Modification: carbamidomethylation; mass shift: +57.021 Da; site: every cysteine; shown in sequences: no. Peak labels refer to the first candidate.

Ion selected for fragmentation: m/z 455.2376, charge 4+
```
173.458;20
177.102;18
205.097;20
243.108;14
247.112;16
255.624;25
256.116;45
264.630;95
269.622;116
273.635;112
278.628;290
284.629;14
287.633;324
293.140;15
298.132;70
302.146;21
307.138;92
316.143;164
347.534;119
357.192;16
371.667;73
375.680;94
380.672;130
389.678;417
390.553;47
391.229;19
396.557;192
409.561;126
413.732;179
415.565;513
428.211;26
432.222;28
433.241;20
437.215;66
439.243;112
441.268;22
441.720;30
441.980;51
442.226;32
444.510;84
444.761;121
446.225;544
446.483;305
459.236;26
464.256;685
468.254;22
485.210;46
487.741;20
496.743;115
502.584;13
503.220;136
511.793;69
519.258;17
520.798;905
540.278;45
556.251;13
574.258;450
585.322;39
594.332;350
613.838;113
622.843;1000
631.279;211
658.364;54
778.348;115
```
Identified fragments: 357.192 y(6)++, 413.732 y(7)++, 464.256 y(8)++, 520.798 y(9)++, 347.534 y(9)+++, 594.332 y(10)++, 396.557 y(10)+++, 622.843 y(11)++, 415.565 y(11)+++, 658.364 y(12)++, 439.243 y(12)+++, 468.254 y(13)+++, 503.220 b(5)+, 574.258 b(6)+, 287.633 b(6)++, 631.279 b(7)+, 316.143 b(7)++, 778.348 b(8)+, 389.678 b(8)++, 496.743 b(10)++, 511.793 y(9)-H2O++, 585.322 y(10)-H2O++, 613.838 y(11)-H2O++, 485.210 b(5)-H2O+, 243.108 b(5)-H2O++, 556.251 b(6)-H2O+, 278.628 b(6)-H2O++, 307.138 b(7)-H2O++, 380.672 b(8)-H2O++, 437.215 b(9)-H2O++, 487.741 b(10)-H2O++, 177.102 internal-GF-CO, 205.097 internal-GF
Rank 1: DRGSSAGFLTLHNAFPK (99%)
Molecular formula: C81H124N24O24
Intensity explained: 76%
Bond coverage: 8 of 16
Source protein: Voltage-dependent calcium channel gamma-8 subunit (Cacng8, Q8VHW2)
Location: 354-370
Neutral mass: 1816.921 Da

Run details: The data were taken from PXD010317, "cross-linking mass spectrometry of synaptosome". The biological material was derived from Mus musculus. Synaptosomes/microsomes isolated by sucrose-gradient centrifugation, cross-linked with 1 mM DSSO, reduced, alkylated, Lys-C/trypsin digested, SCX fractionated; C18 reversed-phase LC on Orbitrap with CID-MS2-MS3-ETD-MS2 acquisition. Sample details: run type: fraction series; strain: C57BL/6; material: hippocampus; extract: synaptosome fraction; treatment: DSSO cross-linking; fraction: SCX fraction 19. The peptides come from proteins digested with trypsin. MS/MS on LTQ Orbitrap Elite, fragmentation by CID.